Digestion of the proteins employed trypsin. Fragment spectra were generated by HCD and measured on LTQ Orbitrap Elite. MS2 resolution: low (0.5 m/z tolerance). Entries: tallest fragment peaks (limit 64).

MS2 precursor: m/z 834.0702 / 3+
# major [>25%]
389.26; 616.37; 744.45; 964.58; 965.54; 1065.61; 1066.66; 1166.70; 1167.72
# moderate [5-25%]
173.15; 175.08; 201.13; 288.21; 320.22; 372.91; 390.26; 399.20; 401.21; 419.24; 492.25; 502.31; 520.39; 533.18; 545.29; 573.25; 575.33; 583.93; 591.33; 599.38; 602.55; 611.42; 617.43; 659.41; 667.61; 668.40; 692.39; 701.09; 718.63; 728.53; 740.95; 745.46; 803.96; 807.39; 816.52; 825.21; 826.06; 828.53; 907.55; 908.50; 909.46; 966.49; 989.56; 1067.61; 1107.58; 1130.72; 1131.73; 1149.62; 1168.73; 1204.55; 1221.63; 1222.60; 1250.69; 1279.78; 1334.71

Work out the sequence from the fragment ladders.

Precursor m/z 834.0702 at 3+ works out to 2499.189 Da neutral mass.

y ladder from the C-terminus, baseline water + proton = 19.018:
y1 175.08: +156.06 = R
y2 288.21: +113.13 = L/I
y3 389.26: +101.05 = T
y5 616.37: +227.11 = a gap (could be A + R, or K/Q + V, or L/I + N, in either order)
y6 744.45: +128.08 = K/Q
y7 907.55: +163.10 = Y
y8 964.58: +57.03 = G
y9 1065.61: +101.03 = T
y10 1166.70: +101.09 = T
y11 1279.78: +113.08 = L/I
End of the y ladder to MH+: 1220.42 = a gap (residues unknown)

b series from the N-terminal end, starting value H+ (1.007):
b2 201.13: +200.12 = a gap (could be A + E, or C + P, or L/I + S, or T + V, in either order)
b(n) 419.24: +218.11 = a gap (could be A + F, or A + M(+15.99), or C + D, or M + S, in either order)
b(n) 520.39: +101.15 = T
b(n) 591.33: +70.94 = A
b(n) 692.39: +101.06 = T
b(n) 807.39: +115.00 = D
b(n) 1221.63: +414.24 = a gap (residues unknown)
b(n) 1334.71: +113.08 = L/I

Sequence with mass gaps: {200.12}{218.11}TATD{414.24}LTTGY(K/Q){227.11}TLR. Mass does not tell L from I, so L stands for either.

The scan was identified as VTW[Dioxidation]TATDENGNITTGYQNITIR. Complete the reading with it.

200.12 = VT (calculated 200.116)
218.11 = W[Dioxidation] (calculated 218.069)
414.24 = ENGN (calculated 414.150)
227.11 = NI (calculated 227.127)
Its calculated mass is 2499.188 Da, and the precursor gives 2499.189.

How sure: fairly high, 90%
Peaks accounted for:
175.08: y1
288.21: y2
389.26: y3
616.37: y5
744.45: y6
372.91: y6++
907.55: y7
964.58: y8
1065.61: y9
533.18: y9++
1166.70: y10
583.93: y10++
1279.78: y11
201.13: b2
419.24: b3
520.39: b4
591.33: b5
692.39: b6
807.39: b7
1221.63: b11
611.42: b11++
1334.71: b12
718.63: b13++
599.38: y5-NH3
1149.62: y10-NH3
401.21: b3-H2O
573.25: b5-H2O
1204.55: b11-NH3
173.15: a2
492.25: a4
502.31: y4 or b4-H2O
390.26: y3 isotope
617.43: y5 isotope
745.46: y6 isotope
908.50: y7 isotope
965.54: y8 isotope
1066.66: y9 isotope
1167.72: y10 isotope
1222.60: b11 isotope